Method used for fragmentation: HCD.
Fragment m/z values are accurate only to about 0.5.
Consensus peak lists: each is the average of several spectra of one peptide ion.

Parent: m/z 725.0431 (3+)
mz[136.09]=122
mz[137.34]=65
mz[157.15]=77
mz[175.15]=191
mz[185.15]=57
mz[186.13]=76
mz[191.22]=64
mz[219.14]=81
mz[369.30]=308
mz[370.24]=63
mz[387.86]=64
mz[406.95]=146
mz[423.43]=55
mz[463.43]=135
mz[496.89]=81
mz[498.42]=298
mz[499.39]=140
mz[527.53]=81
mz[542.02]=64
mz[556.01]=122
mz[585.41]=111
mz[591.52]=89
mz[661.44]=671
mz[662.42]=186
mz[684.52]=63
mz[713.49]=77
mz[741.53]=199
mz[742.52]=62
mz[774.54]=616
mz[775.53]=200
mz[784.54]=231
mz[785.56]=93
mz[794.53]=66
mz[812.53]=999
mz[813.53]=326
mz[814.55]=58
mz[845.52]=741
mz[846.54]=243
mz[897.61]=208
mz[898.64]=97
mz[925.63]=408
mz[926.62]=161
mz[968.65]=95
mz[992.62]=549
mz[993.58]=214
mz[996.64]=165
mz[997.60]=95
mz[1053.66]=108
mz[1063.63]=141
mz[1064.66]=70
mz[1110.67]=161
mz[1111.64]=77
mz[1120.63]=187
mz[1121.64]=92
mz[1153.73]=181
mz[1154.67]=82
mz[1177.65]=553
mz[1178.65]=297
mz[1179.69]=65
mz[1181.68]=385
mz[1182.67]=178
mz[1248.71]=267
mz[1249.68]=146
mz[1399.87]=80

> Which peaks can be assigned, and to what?
- 812.53: b8
- 845.52: y7
- 661.44: y5
- 774.54: y6
- 1177.65: y11
- 992.62: y8
- 925.63: b9
- 1181.68: b13
- 813.53: b8 M+1
- 369.30: y3
- 498.42: y4
- 1178.65: y11 M+1
- 1248.71: y12
- 846.54: y7 M+1
- 784.54: a8
- 993.58: y8 M+1
- 897.61: a9
- 775.53: y6 M+1
- 741.53: b7
- 175.15: y1
- 1120.63: y10
- 662.42: y5 M+1
- 1182.67: b13 M+1
- 996.64: b10
- 1110.67: b12
- 926.62: b9 M+1
- 1249.68: y12 M+1
- 406.95: b8^2
- 1063.63: y9
- 463.43: b9^2
- 556.01: b12^2
- 136.09: immonium Y
- 585.41: b5
- 1053.66: b11
- 997.60: b10 M+1
- 1121.64: y10 M+1
- 591.52: b13^2
- 527.53: b11^2
- 496.89: y8^2
- 1399.87: b15
- 713.49: a7
- 1111.64: b12 M+1
- 1064.66: y9 M+1
- 794.53: b8-H2O
- 387.86: y6^2
- 684.52: b6
- 370.24: y3 M+1
- 742.52: b7 M+1
- 185.15: y3^2
- 423.43: y7^2

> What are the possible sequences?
{"ERLGEVGALAGGAFALYEGHR": 0.98}

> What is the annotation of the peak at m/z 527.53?
m/z 527.53 is b11^2: the first 11 residues (ERLGEVGALAG), charge 2+.